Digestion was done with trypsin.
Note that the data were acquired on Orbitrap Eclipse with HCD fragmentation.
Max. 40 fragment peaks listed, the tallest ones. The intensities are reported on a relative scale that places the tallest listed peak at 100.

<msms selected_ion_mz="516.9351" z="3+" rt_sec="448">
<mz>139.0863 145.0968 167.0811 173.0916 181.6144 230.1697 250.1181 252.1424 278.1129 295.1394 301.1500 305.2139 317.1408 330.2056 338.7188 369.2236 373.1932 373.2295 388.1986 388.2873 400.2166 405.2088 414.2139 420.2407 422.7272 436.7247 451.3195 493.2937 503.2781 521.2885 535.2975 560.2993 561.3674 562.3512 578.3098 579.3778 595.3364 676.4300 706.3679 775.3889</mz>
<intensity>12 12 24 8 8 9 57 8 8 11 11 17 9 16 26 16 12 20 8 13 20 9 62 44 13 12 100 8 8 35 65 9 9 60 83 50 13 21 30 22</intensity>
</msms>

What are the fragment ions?
intact tag (305.21) | y3-17^2+ (330.21) | y3^2+ (338.72) | y4-98^2+ (373.23) | b1 (420.24) | y1 (451.32) | a2 (493.29) | b2-18 (503.28) | b2 (521.29) | b3-18 (560.30) | y2-18 (561.37) | y2-17 (562.35) | b3 (578.31) | y2 (579.38) | y3 (676.43) | b4 (706.37) | b5-98 (775.39)

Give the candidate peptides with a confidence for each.
- (tmtpro)-DTGQS(ph)PQK(tmtpro) (0.99)

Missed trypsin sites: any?
Missed sites: 0.

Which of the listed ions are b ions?
b1, b2, b3 and b4.

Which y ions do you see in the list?
y1, y2 and y3.